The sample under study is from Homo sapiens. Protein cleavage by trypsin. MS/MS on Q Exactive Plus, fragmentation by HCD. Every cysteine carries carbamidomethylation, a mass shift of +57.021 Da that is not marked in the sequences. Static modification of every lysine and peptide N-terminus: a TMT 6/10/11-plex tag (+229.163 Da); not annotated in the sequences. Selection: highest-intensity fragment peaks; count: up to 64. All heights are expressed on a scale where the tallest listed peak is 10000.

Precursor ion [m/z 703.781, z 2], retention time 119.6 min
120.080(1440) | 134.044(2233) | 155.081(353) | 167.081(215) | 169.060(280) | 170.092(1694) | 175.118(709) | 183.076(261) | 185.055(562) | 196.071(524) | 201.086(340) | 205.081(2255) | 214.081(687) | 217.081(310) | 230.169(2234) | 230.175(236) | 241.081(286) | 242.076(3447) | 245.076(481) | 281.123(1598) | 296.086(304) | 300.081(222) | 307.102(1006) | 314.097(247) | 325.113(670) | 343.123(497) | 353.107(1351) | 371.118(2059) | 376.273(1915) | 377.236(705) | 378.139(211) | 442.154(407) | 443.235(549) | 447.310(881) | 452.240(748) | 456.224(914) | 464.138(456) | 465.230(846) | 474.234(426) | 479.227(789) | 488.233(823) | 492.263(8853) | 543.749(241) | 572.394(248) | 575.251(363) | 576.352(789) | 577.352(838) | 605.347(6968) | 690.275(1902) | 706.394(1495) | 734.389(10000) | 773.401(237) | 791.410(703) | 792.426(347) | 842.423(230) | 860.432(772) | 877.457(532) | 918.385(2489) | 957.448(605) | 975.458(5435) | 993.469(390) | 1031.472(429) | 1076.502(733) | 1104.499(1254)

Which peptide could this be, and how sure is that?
{"FDIEGS[+79.9663]DEAD": 0.99}

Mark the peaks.
- y1, 134.044
- y2, 205.081
- b1, 377.236
- b2, 492.263
- b3, 605.347
- b4, 734.389
- b5, 791.410
- b5-H2O, 773.401
- b6-H3PO4, 860.432
- b7-H3PO4, 975.458
- b8-H3PO4, 1104.499
- a3, 577.352
- a4, 706.394
- internal EA-H2O, 183.076
- internal EA, 201.086
- internal DE-CO, 217.081
- internal DE, 245.076
- Imm-F, 120.080
- tag ion, 230.169